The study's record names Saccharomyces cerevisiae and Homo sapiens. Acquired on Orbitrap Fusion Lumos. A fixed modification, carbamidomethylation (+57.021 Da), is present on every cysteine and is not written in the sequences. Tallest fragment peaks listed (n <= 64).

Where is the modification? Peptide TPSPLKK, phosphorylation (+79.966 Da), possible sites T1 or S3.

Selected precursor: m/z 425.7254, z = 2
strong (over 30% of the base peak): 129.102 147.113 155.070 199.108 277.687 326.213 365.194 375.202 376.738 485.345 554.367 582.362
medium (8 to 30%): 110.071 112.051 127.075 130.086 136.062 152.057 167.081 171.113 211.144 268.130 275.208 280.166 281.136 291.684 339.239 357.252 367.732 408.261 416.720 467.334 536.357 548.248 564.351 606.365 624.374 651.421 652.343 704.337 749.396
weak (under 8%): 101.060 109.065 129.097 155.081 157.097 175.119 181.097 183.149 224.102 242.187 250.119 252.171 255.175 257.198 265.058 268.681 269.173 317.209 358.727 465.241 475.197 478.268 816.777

Modification site S3, peptide TPS(+79.97)PLKK. A modification at S3 accounts for b2 at 199.108, y6^2 at 375.202 and y5 at 652.343, whereas one at T1 does not.

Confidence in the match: 0.99
What each peak is:
376.738 p-H3PO4^2
129.102 y1-H2O
326.213 y6-H3PO4^2
199.108 b2
485.345 y4
375.202 y6^2
277.687 y5-H3PO4^2
554.367 y5-H3PO4
147.113 y1
130.086 y1-NH3
275.208 y2
171.113 a2
651.421 y6-H3PO4
339.239 int(PLK)
652.343 y5
268.130 b3-H3PO4
467.334 y4-H2O
606.365 b6-H3PO4
749.396 y6
416.720 p-H2O^2
704.337 b6
211.144 int(PL)
257.198 y2-H2O
475.197 int(PS(+79.97)PL)
183.149 int(PL-CO)
181.097 b2-H2O
242.187 int(LK)
265.058 int(PS(+79.97))
478.268 b5-H3PO4